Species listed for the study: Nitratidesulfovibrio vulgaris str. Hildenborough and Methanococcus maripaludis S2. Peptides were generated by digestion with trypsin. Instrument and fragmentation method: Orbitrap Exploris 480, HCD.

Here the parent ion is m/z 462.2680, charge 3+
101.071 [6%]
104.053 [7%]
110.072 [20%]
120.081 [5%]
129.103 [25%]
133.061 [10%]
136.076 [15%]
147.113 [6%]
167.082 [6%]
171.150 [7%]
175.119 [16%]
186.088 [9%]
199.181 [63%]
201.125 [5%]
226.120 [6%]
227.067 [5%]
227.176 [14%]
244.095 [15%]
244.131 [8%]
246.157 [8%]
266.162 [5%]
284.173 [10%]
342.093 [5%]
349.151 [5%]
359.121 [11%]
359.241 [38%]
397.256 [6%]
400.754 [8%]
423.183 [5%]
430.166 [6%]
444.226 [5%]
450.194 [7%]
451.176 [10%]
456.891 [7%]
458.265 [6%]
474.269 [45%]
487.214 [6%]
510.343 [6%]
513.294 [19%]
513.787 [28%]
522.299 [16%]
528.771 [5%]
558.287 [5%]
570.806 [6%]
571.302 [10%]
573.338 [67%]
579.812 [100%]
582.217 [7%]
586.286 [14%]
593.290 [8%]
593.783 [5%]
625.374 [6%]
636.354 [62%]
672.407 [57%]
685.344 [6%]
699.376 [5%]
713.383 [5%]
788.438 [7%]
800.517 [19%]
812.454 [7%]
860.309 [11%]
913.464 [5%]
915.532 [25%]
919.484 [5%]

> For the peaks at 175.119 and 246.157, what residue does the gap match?
The gap amounts to 71.038; the matching residue is alanine (A) at residue mass 71.037.

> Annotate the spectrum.
y1 +R 175.119, y2 +A 246.157, y3 +I 359.241, y4 +D 474.269, y5 +V 573.338, y6 +V 672.407, y7++ +K 400.754, y8 +D 915.532, y8++ 458.265, y9++ +Q 522.299, y10++ +D 579.812, y11++ +L 636.354, b2 +LL 227.176, b6 713.383, b7 +V 812.454, y9-H2O++ 513.294, y10-H2O++ 570.806, y10-NH3++ 571.302, a2 199.181, int. DQ 244.095, int. DK 244.131, int. DQD 359.121, int. DQDK 487.214, immonium Q 101.071

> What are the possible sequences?
  LLDQDKVVDIAR, 99%
Likely co-fragmented peptide: QMAHMYDLLHK, charge 3, m/z 462.90; its peaks: y1 147.113, y2 284.173, y3 397.256, y4 510.343, y5 625.374, y6 788.438